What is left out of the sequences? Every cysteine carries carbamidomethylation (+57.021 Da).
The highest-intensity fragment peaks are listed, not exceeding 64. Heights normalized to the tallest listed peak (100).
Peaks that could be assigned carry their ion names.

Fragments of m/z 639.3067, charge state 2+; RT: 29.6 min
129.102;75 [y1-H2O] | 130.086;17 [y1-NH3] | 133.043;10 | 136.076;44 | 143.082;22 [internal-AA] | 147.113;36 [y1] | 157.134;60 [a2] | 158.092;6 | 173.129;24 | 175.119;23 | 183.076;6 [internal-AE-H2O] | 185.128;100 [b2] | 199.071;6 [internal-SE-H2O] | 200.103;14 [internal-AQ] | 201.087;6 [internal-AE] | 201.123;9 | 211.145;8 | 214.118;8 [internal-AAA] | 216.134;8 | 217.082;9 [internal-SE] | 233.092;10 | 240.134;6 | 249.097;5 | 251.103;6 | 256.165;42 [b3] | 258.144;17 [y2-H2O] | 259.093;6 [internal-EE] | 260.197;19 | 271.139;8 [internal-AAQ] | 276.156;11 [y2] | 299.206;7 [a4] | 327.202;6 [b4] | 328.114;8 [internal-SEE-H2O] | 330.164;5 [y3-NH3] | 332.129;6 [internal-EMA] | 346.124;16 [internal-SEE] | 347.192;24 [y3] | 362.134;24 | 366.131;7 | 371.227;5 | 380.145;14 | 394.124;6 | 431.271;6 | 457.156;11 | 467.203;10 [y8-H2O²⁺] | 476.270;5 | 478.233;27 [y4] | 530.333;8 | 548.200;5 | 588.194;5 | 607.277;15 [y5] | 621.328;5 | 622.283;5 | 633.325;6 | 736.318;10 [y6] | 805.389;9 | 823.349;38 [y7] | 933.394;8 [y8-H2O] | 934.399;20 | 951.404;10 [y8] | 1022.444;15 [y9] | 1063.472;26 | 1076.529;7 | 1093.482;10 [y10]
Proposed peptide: LAAAQSEEMAEK (confidence 0.99)
PTMs: none | Precursor error: +1.5 ppm | Backbone bonds with an ion: 10 of 11 | Source protein: Flagellar biosynthesis protein FlhF (flhF, Q3V8B4) | Residues: 97-108 | Neutral mass: 1276.599 Da

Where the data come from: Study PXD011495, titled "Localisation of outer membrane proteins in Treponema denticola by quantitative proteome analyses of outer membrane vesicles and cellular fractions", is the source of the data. The biological source of the sample is Treponema denticola ATCC 35405. Proteolysis: trypsin. Spectra were acquired on Q Exactive.